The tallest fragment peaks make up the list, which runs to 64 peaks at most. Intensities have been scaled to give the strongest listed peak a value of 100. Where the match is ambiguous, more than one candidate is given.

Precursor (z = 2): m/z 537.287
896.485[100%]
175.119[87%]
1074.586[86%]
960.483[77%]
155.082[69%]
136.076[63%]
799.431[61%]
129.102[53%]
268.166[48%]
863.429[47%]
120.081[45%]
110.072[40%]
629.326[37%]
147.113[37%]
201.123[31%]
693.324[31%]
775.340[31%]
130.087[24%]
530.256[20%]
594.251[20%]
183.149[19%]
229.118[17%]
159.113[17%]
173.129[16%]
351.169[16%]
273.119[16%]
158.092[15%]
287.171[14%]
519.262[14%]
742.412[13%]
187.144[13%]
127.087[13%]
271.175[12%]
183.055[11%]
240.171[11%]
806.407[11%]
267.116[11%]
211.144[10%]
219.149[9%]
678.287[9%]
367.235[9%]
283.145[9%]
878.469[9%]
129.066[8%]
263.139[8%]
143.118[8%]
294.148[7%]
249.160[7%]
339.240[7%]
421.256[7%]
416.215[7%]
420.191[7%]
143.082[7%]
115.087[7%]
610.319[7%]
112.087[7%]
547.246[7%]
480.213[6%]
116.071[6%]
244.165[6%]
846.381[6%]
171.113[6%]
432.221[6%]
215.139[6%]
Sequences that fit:
#1 IPGIVNEGM(+15.99)K (confidence 99%)
PTMs: oxidation on M9
Chemical formula: C46H80N12O15S
Theoretical neutral mass: 1072.5587 Da
Share of listed intensity explained: 48%
Cleavages seen: 9 of 9
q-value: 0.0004
Order not fixed by the main ion series: none
Peaks accounted for: 147.113 = y1+ | 294.148 = y2+ | 351.169 = y3+ | 480.213 = y4+ | 594.251 = y5+ | 693.324 = y6+ | 806.407 = y7+ | 863.429 = y8+ | 432.221 = y8++ | 960.483 = y9+ | 211.144 = b2+ | 268.166 = b3+ | 129.102 = y1-H2O+ | 130.087 = y1-NH3+ | 287.171 = y3-CH4SO+ | 416.215 = y4-CH4SO+ | 530.256 = y5-CH4SO+ | 629.326 = y6-CH4SO+ | 742.412 = y7-CH4SO+ | 799.431 = y8-CH4SO+ | 896.485 = y9-CH4SO+ | 183.149 = a2+ | 240.171 = a3+ | 367.235 = internal PGIV | 610.319 = internal PGIVNE

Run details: Organisms in this study: Spodoptera frugiperda and Trichoplusia ni. Recorded for this sample: strain: Sf21; material: cells; extract: tryptic peptides, high pH reversed-phase prefractionated; method: MaxQuant Andromeda peak list, HCD FTMS. Enzymatic digestion was performed using trypsin. Peaks come from MaxQuant's processed lists, in which most multiply charged fragments are given as 1+.